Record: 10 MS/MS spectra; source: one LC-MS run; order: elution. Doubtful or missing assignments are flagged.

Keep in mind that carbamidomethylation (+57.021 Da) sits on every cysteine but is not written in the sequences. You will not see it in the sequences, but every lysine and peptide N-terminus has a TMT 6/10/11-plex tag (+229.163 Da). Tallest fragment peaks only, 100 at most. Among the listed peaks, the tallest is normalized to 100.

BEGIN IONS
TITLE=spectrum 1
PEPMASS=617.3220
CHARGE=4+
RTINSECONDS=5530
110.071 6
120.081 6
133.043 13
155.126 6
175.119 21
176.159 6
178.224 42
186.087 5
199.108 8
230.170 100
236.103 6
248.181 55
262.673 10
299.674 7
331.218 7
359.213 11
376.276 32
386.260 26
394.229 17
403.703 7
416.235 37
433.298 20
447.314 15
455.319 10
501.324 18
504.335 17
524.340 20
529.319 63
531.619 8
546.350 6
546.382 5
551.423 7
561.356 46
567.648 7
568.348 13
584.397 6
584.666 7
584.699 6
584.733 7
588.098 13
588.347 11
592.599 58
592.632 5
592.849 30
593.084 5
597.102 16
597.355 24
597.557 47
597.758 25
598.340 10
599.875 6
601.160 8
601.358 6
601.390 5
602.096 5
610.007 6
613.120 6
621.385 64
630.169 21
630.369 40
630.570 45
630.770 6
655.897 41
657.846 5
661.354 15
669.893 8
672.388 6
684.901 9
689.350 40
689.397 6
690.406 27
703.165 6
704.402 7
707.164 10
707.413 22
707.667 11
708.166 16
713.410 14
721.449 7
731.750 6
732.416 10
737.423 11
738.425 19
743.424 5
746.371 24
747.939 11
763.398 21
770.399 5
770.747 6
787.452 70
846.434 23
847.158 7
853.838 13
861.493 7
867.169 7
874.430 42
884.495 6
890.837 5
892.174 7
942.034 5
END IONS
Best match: EGLCGQPSS[Phospho]PKPEGAGK
Estimated probability: 95%
Assigned peaks: 230.170 = whole tag, 787.452 = y6, 621.385 = y8^2+, 529.319 = b3, 561.356 = y4, 874.430 = b6, 655.897 = y9-H3PO4^2+, 689.350 = b4, 416.235 = b2, 376.276 = y1, 690.406 = y5, 746.371 = b5, 846.434 = a6, 433.298 = y2, 501.324 = a3, 504.335 = y3, 394.229 = y6^2+, 661.354 = a4, 133.043 = imm. C(cam), 747.939 = y11-H3PO4^2+, 359.213 = b1, 531.619 = y11^3+, 331.218 = a1, 672.388 = y5-H2O, 186.087 = internal GAG

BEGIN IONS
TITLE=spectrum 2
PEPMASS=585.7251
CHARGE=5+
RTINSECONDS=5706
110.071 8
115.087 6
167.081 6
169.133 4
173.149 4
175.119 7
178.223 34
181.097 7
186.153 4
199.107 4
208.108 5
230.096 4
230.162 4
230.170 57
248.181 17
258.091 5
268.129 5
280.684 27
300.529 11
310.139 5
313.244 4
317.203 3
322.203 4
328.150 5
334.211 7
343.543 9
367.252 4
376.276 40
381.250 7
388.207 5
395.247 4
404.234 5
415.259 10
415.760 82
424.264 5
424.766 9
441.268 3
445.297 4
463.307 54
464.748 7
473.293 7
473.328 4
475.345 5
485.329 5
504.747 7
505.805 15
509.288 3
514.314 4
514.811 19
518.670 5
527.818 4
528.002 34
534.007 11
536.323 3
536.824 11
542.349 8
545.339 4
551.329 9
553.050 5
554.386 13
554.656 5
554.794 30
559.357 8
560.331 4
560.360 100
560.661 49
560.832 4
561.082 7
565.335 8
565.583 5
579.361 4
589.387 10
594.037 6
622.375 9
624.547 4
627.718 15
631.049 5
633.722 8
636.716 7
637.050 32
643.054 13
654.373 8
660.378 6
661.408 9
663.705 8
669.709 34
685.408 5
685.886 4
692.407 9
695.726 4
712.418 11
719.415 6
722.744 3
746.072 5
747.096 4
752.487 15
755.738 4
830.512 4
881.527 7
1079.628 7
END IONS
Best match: SSKS[Phospho]PTPVKPTEPCTPSK
Estimated probability: 80%
Not ruled out: SSKSPT[Phospho]PVKPTEPCTPSK, 20%
These differ only in where the modification sits.
Assigned peaks, assuming the first: 560.360 = y3, 415.760 = b4-H3PO4^2+, 230.170 = whole tag, 463.307 = y2, 560.661 = b9^3+, 376.276 = y1, 669.709 = b12^3+, 554.794 = b6-H2O^2+, 280.684 = y3^2+, 514.811 = b6-H3PO4^2+, 752.487 = internal PTPVK, 554.386 = internal PVK, 661.408 = y4, 542.349 = y3-H2O, 464.748 = b4^2+, 181.097 = internal PT-H2O, 881.527 = internal PVKPTE, 381.250 = b3^2+, 258.091 = internal PC, 310.139 = internal PTE-H2O, 685.408 = internal KPTE, 404.234 = b2, 328.150 = internal PTE, 830.512 = b4-H3PO4, 199.107 = internal PT, 230.096 = internal PC-CO, 322.203 = y4-H2O^2+, 445.297 = y2-H2O, 317.203 = b1

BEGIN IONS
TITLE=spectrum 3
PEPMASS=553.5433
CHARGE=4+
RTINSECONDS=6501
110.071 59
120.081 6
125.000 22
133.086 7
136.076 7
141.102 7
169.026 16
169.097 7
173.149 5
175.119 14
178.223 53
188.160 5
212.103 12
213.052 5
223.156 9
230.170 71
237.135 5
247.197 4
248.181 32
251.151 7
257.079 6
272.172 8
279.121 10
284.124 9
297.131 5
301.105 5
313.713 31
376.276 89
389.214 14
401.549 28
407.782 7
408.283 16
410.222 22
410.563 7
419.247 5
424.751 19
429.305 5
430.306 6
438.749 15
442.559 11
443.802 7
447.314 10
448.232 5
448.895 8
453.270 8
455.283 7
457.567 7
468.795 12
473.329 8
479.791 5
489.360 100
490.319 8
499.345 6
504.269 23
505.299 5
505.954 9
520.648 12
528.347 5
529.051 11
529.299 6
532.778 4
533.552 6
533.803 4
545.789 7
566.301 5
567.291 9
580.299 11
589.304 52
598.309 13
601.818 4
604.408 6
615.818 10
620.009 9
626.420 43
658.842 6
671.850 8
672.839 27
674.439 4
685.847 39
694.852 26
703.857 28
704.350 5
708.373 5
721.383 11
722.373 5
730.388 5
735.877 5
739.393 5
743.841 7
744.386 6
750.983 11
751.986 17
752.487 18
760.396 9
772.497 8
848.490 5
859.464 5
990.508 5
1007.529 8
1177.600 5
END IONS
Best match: YRNNVMTS[Phospho]PNVHLK
Estimated probability: 70%
Not ruled out: YRNNVMT[Phospho]SPNVHLK, 25%
These differ only in where the modification sits.
Assigned peaks, assuming the first: 489.360 = y2, 376.276 = y1, 230.170 = whole tag, 110.071 = imm. H, 589.304 = b8-H3PO4^2+, 626.420 = y3, 313.713 = y3^2+, 694.852 = b10-H3PO4^2+, 504.269 = b6^2+, 438.749 = b5^2+, 389.214 = b4^2+, 468.795 = y6^2+, 529.051 = prec-H3PO4^4+, 760.396 = b4-NH3, 1007.529 = b6, 545.789 = b7-H2O^2+, 743.841 = b10^2+, 136.076 = imm. Y, 744.386 = b11-H3PO4^2+, 529.299 = prec-H3PO4^4+ M+1, 990.508 = b6-NH3, 448.232 = internal PNVH, 1177.600 = b8-H3PO4, 859.464 = b5-NH3

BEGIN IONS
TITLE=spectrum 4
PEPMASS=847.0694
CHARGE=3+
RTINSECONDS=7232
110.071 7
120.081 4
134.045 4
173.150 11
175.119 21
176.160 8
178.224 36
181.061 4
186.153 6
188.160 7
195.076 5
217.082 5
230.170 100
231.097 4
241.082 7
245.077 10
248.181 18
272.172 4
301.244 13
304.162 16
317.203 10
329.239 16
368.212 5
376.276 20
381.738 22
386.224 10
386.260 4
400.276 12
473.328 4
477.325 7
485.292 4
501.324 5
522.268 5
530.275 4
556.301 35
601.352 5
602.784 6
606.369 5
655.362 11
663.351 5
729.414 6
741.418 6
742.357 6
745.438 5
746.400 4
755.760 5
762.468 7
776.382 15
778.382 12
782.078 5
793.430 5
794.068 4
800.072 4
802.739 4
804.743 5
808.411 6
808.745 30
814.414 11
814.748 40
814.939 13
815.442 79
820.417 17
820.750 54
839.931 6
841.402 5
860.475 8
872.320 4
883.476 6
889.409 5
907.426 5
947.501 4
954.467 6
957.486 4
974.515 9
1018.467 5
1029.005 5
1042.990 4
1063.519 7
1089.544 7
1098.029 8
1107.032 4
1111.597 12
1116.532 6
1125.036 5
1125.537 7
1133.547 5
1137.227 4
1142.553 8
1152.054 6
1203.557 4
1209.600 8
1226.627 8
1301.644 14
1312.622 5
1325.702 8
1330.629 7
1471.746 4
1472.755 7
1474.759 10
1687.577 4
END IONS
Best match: SSGS[Phospho]ETEQVVDFSDRETK
Estimated probability: 45%
Not ruled out: SS[Phospho]GSETEQVVDFSDRETK, 40%; SSGSET[Phospho]EQVVDFSDRETK, 15%
These differ only in where the modification sits.
Assigned peaks, assuming the first: 230.170 = whole tag, 556.301 = y7^2+, 381.738 = y4^2+, 376.276 = y1, 1111.597 = y7, 814.414 = prec-H3PO4^3+, 386.224 = b2-H2O, 317.203 = b1, 1209.600 = y8-NH3, 1325.702 = y9, 1226.627 = y8, 860.475 = y5-NH3, 762.468 = y4, 1330.629 = b11-H3PO4, 477.325 = y2, 1116.532 = b9-H3PO4, 841.402 = prec-NH3^3+, 745.438 = y4-NH3, 606.369 = y3, 663.351 = y9^2+, 889.409 = b7-H3PO4, 947.501 = y6-NH3, 120.081 = imm. F, 530.275 = b4-H3PO4

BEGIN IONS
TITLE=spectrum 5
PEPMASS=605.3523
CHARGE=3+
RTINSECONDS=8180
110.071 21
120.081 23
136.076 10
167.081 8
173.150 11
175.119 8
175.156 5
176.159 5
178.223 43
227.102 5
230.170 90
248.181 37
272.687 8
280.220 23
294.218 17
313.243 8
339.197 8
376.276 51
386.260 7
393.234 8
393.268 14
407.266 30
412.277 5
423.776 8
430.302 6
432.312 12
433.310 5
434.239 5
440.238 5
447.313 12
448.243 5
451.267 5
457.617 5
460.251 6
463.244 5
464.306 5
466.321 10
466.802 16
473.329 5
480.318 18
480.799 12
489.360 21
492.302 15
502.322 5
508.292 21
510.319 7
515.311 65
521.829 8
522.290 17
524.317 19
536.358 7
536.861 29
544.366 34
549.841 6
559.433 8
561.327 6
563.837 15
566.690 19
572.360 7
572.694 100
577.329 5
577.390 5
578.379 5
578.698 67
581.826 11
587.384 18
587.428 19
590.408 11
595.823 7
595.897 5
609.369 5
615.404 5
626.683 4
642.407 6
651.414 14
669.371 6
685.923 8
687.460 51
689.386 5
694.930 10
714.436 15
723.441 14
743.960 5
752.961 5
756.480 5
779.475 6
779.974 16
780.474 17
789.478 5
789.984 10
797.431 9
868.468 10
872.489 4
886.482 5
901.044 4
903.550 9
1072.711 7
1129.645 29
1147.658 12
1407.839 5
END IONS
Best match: KPEFS[Phospho]PTLK
Estimated probability: 99%
Assigned peaks: 572.694 = prec-H3PO4^3+, 230.170 = whole tag, 515.311 = b5-H3PO4^2+, 376.276 = y1, 687.460 = y4, 407.266 = b3^2+, 1129.645 = y8-H3PO4, 120.081 = imm. F, 489.360 = y2, 587.428 = b1, 294.218 = b1^2+, 563.837 = b6-H3PO4^2+, 480.799 = b4^2+, 590.408 = y3, 903.550 = y6-H3PO4, 559.433 = a1, 756.480 = y5-H3PO4

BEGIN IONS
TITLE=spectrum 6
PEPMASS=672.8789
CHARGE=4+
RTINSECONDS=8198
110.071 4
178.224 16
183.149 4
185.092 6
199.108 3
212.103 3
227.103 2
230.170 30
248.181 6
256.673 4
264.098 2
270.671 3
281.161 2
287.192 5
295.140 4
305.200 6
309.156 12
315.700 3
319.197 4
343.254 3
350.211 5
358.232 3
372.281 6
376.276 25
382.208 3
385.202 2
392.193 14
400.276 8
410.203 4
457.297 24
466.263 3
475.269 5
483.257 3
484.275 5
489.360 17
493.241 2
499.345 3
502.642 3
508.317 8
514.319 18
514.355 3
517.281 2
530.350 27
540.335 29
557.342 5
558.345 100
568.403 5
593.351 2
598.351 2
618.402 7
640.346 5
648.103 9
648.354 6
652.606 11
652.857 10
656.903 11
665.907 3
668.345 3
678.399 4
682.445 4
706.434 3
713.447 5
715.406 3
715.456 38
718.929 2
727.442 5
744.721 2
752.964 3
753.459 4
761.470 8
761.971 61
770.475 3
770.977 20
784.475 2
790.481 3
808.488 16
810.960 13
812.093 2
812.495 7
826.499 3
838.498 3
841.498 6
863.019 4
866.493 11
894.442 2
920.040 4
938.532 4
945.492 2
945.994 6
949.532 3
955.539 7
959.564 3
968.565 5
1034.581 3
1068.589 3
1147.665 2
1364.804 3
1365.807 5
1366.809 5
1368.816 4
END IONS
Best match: GIGTPPNTTPIKNGS[Phospho]PEIK
Estimated probability: 99%
Assigned peaks: 558.345 = b4, 761.971 = y10-H3PO4^2+, 715.456 = y4, 230.170 = whole tag, 540.335 = b4-H2O, 530.350 = a4, 376.276 = y1, 457.297 = b3, 489.360 = y2, 810.960 = y10^2+, 309.156 = internal PPN, 656.903 = y8-H3PO4^2+, 866.493 = b7, 400.276 = b2, 618.402 = y3, 955.539 = y7-H3PO4, 812.495 = y11-H3PO4^2+, 841.498 = y6-H3PO4, 372.281 = a2, 287.192 = b1, 568.403 = internal PIK, 968.565 = y14-H3PO4^2+, 713.447 = y9-H3PO4^2+, 863.019 = y12-H3PO4^2+, 410.203 = internal TPPN, 682.445 = internal PIKN, 938.532 = b15-H3PO4^2+, 920.040 = y13-H3PO4^2+, 212.103 = internal PN, 358.232 = y4^2+, 838.498 = a7, 949.532 = b8-H2O, 1068.589 = b9, 199.108 = internal TP, 784.475 = y5-H3PO4, 227.103 = internal PE

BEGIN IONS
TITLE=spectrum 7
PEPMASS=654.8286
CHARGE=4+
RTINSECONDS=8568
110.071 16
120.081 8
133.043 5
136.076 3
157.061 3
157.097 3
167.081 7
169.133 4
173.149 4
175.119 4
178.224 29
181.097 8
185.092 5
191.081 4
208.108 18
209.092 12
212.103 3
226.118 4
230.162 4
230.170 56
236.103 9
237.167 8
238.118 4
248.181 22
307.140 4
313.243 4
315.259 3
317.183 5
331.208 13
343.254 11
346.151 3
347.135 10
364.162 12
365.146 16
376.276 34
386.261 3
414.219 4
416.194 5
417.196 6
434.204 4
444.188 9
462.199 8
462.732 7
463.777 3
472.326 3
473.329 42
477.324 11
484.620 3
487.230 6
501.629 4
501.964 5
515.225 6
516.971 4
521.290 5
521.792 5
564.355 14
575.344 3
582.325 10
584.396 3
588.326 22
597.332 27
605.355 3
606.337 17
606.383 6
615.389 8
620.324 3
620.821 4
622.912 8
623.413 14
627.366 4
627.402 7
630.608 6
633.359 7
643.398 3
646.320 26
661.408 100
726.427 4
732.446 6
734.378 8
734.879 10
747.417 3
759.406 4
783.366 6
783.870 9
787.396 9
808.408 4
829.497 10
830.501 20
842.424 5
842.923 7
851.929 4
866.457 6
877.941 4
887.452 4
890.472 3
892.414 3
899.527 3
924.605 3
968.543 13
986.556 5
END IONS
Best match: SHKDDS[Phospho]ELDFSALCPK
Estimated probability: 90%
Assigned peaks: 230.170 = whole tag, 473.329 = y2, 376.276 = y1, 110.071 = imm. H, 734.879 = b9-H3PO4^2+ M+1, 783.870 = b9^2+ M+1, 120.081 = imm. F, 237.167 = y2^2+, 734.378 = b9-H3PO4^2+, 633.359 = y3, 783.366 = b9^2+, 521.792 = b5^2+ M+1, 133.043 = imm. C(cam), 317.183 = y3^2+, 521.290 = b5^2+, 620.821 = b7-H3PO4^2+ M+1, 463.777 = b4^2+, 620.324 = b7-H3PO4^2+

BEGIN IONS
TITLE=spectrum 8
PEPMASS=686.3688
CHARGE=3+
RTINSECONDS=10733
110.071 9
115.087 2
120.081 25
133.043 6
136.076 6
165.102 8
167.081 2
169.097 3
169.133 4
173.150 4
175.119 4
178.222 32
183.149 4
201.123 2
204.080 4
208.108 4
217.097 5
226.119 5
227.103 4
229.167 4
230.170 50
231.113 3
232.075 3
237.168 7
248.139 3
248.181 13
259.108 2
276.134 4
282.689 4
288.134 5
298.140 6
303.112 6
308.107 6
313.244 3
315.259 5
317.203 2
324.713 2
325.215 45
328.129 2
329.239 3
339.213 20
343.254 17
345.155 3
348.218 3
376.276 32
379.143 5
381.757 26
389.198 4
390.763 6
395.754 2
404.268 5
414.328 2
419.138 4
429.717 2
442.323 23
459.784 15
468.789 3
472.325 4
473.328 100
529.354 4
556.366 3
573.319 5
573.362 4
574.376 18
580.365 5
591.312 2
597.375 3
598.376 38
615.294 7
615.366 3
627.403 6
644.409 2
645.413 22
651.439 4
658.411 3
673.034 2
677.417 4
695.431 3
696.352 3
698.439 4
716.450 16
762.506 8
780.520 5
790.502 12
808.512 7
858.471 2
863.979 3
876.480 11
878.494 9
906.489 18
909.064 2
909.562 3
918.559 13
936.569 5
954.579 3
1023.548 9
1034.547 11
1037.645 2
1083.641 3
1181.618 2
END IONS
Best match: IVSS[Phospho]PLQFCAATPK
Estimated probability: 98%
Assigned peaks: 473.328 = y2, 230.170 = whole tag, 598.376 = b4-H3PO4, 376.276 = y1, 120.081 = imm. F, 442.323 = b2, 645.413 = y4, 906.489 = b6, 574.376 = y3, 343.254 = b1, 716.450 = y5, 1034.547 = b7, 876.480 = y6, 878.494 = a6, 1023.548 = y7, 237.168 = y2^2+, 808.512 = b6-H3PO4, 303.112 = internal CAA, 627.403 = y4-H2O, 133.043 = imm. C(cam), 308.107 = internal FC, 315.259 = a1, 379.143 = internal FCA, 936.569 = b7-H3PO4, 204.080 = internal CA-CO, 698.439 = y5-H2O, 276.134 = internal QF, 529.354 = b3, 696.352 = b4, 556.366 = y3-H2O, 232.075 = internal CA, 695.431 = b5-H3PO4, 248.139 = internal QF-CO, 1083.641 = b8-H3PO4, 1181.618 = b8, 858.471 = y6-H2O, 414.328 = a2

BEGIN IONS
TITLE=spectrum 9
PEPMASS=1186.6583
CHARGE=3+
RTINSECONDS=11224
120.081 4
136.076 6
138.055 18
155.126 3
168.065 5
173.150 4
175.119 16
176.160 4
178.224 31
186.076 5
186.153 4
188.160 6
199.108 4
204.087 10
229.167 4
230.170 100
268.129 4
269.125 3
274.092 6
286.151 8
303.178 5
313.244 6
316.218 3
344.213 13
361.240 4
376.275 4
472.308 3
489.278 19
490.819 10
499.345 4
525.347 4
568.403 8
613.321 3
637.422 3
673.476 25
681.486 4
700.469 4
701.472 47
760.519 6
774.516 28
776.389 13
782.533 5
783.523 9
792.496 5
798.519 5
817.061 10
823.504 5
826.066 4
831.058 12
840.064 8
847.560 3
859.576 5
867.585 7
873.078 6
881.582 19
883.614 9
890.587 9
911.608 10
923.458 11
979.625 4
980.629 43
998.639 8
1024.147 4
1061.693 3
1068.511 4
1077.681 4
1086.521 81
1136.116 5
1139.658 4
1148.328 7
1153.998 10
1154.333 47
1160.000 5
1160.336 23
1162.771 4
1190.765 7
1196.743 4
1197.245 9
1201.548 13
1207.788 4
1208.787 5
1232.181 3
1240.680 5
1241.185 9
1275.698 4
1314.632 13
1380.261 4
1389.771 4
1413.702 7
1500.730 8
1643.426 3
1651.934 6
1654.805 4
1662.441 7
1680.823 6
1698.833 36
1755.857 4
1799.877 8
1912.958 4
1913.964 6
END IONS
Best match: NKPLS[Phospho]PIKLTPTSVLDYFGTESVQR
Estimated probability: 99%
Assigned peaks: 230.170 = whole tag, 1086.521 = y9, 701.472 = b2, 980.629 = b5-H3PO4, 1698.833 = y15, 774.516 = b8-H3PO4^2+, 673.476 = a2, 881.582 = b10-H3PO4^2+, 489.278 = y4, 175.119 = y1, 1314.632 = y11, 344.213 = b1, 1201.548 = y10, 776.389 = y7, 831.058 = b9-H3PO4^2+, 923.458 = y8, 1153.998 = prec-H3PO4^3+, 490.819 = b5-H3PO4^2+, 911.608 = b4, 883.614 = a4, 1241.185 = y20^2+ M+1, 1500.730 = y13, 568.403 = internal KPL, 286.151 = y2-NH3, 1799.877 = y16, 1413.702 = y12, 1190.765 = b7-H3PO4, 1913.964 = y17 M+1, 136.076 = imm. Y, 1680.823 = y15-H2O, 303.178 = y2, 1240.680 = y20^2+, 782.533 = internal PIKLT, 798.519 = b3, 823.504 = b8^2+, 1068.511 = y9-H2O, 1912.958 = y17, 199.108 = internal TP, 1380.261 = y23-H3PO4^2+, 120.081 = imm. F, 1024.147 = b13-H3PO4^2+, 1077.681 = b6-H3PO4, 681.486 = internal PIKL, 613.321 = internal PTSVLD, 316.218 = a1, 1643.426 = b24-H3PO4^2+, 1232.181 = y20-NH3^2+

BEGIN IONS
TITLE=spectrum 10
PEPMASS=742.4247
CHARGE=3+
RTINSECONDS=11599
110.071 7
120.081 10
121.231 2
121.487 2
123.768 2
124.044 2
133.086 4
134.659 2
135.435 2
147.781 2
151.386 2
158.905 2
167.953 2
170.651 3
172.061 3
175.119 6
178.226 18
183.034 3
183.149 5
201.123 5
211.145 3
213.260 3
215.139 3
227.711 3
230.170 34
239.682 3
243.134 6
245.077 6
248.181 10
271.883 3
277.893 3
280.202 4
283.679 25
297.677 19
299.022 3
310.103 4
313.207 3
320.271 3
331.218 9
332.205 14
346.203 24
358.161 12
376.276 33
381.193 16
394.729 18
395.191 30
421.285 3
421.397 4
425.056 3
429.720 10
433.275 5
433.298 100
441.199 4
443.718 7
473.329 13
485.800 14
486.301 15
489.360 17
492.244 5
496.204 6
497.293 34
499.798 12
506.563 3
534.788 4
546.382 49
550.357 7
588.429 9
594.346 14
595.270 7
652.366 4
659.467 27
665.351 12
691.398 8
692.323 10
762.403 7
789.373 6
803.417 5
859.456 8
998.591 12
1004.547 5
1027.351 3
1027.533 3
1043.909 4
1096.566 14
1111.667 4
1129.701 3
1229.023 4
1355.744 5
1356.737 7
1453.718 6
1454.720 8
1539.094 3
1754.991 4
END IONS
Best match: TPS[Phospho]PPPPILEDIILGK
Estimated probability: 95%
Assigned peaks: 433.298 = y2, 546.382 = y3, 230.170 = whole tag, 497.293 = b3-H3PO4, 376.276 = y1, 659.467 = y4, 1096.566 = b8, 594.346 = b4-H3PO4, 665.351 = internal PPILED, 358.161 = internal LED, 998.591 = b8-H3PO4, 692.323 = b4, 331.218 = b1, 1454.720 = b11 M+1, 691.398 = b5-H3PO4, 1356.737 = b11-H3PO4 M+1, 595.270 = b3, 1453.718 = b11, 789.373 = b5, 1355.744 = b11-H3PO4, 1111.667 = b9-H3PO4, 1129.701 = y8

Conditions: The sample material stems from Mus musculus. Sample conditions: strain: mouse embryonic fibroblasts; material: cells; medium: 25 mM glucose medium; extract: Fe-NTA phosphopeptide enrichment; mixed genotypes: IRE1 knockout and IRE1 knockout with IRE1-HA re-expression. The proteins underwent trypsin digestion. Fragmentation was carried out by HCD, with Orbitrap Fusion Lumos as the instrument.